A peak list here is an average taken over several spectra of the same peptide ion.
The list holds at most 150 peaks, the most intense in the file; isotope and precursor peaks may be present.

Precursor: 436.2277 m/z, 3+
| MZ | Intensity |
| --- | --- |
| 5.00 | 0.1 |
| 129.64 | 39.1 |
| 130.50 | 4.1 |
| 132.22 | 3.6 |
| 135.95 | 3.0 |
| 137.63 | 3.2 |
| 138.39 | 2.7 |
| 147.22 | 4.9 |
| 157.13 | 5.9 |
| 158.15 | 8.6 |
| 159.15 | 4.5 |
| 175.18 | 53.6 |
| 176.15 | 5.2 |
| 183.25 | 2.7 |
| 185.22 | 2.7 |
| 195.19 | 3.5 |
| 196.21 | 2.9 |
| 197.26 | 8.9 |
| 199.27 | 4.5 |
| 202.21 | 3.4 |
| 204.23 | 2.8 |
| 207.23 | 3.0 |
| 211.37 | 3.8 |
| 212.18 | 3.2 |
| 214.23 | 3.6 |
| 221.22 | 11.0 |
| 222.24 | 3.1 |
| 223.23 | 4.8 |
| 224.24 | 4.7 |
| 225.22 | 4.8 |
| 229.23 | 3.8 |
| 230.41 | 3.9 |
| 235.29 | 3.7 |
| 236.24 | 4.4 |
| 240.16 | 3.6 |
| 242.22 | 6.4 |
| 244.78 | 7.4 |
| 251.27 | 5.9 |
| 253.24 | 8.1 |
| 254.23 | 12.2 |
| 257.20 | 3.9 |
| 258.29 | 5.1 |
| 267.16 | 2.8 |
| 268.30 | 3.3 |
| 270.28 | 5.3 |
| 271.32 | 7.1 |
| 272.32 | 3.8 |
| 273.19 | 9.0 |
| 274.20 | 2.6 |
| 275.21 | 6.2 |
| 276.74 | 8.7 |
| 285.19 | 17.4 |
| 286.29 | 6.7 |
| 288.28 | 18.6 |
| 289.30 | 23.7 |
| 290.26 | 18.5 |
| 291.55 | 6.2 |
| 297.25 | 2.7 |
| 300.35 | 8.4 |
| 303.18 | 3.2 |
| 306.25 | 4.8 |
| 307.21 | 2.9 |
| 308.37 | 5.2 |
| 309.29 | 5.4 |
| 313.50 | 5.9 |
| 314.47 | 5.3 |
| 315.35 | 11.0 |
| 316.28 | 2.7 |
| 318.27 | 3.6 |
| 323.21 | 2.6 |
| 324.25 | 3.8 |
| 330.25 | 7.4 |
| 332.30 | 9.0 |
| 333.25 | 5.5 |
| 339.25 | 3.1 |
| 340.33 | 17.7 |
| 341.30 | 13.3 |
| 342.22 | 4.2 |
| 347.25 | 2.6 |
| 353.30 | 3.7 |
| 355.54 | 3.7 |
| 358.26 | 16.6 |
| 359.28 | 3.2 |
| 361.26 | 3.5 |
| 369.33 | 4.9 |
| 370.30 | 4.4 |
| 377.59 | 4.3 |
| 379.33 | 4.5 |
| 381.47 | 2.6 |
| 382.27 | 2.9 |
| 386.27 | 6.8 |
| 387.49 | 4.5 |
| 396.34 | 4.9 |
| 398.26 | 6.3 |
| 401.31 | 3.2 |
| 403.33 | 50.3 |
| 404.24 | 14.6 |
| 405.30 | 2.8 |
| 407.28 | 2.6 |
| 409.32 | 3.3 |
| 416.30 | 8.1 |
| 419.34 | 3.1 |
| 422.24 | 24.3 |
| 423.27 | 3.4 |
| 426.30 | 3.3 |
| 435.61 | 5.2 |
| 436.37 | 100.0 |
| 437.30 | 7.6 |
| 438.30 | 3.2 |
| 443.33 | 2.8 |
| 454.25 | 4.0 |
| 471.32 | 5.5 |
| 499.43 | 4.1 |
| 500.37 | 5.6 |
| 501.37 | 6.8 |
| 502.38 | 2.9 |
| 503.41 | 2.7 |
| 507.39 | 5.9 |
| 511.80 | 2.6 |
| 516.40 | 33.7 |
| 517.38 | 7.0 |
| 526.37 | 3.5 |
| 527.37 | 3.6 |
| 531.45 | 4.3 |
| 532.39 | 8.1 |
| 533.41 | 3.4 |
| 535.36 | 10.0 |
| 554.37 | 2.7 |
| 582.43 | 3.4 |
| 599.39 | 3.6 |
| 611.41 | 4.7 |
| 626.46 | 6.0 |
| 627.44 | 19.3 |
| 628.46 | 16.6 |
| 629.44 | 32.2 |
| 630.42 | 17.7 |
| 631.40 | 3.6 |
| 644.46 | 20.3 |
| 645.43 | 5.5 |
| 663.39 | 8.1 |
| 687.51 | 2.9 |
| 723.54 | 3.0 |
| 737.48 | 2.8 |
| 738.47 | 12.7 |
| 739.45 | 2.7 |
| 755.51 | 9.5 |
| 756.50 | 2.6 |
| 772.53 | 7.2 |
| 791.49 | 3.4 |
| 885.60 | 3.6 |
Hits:
* M[+15.9949]HHLQQLLDR (0.99)
Modified residues: oxidation on M1
Explained intensity: 26%
Bonds covered: 8 of 9
Order taken from the database: M1-H2
Fragment assignments: y1 175.18 | y3 403.33 | y4 516.40 | b3 422.24 | y5 644.46 | y2 290.26 | b2 285.19 | b4 535.36 | b5++ 332.30 | y2-NH3 273.19 | y1-NH3 158.15 | b5 663.39 | y6 772.53 | y3-NH3 386.27 | y5 M+1 645.43 | b6++ 396.34 | a2 257.20 | y7 885.60 | b6 791.49 | b3 M+1 423.27 | y7++ 443.33 | b2-H2O 267.16

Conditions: The sample analysed here came from Zea mays. Fragmentation = HCD. Fragment tolerance: 0.5 m/z.